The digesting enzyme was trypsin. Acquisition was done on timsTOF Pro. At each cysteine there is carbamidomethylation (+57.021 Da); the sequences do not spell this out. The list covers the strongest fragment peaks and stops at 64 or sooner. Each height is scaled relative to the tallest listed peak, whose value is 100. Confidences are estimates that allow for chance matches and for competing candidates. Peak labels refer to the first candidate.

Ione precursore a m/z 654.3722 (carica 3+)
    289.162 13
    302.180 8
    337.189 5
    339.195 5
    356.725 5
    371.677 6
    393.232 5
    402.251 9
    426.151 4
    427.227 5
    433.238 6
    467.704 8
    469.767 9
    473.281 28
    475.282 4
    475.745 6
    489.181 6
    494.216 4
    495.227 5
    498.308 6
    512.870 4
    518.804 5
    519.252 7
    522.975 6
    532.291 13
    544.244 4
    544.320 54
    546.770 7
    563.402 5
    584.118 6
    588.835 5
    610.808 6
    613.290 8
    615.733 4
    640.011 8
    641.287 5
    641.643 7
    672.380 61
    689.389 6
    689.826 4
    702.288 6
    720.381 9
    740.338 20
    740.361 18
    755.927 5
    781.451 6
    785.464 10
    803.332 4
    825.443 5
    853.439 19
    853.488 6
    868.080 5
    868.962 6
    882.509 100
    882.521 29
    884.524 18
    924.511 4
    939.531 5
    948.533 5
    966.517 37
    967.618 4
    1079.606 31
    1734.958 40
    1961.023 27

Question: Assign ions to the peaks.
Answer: y3 289.16 | y8 2+ 393.23 | y4 402.25 | y5 473.28 | internal PQHM 494.22 | y10 2+ 498.31 | y6 544.32 | b10 2+ 588.84 | internal PQHMF 641.29 | y7 672.38 | b6 720.38 | internal PQHMFV 740.36 | y8 785.46 | y9 882.52 | y17 2+ 924.51 | b8 966.52 | b9 1079.61 | y16 1734.96

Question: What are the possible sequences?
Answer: LIPQHMFVIPIQAAIGGR
Chance of being right: 0.99

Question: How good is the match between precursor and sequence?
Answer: Error in ppm: -6.8 (calculated m/z 654.3766).

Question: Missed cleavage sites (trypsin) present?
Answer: The peptide contains none.

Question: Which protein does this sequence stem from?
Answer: Elongation factor 4 (lepA, B8H2Z7), residues 523 to 540.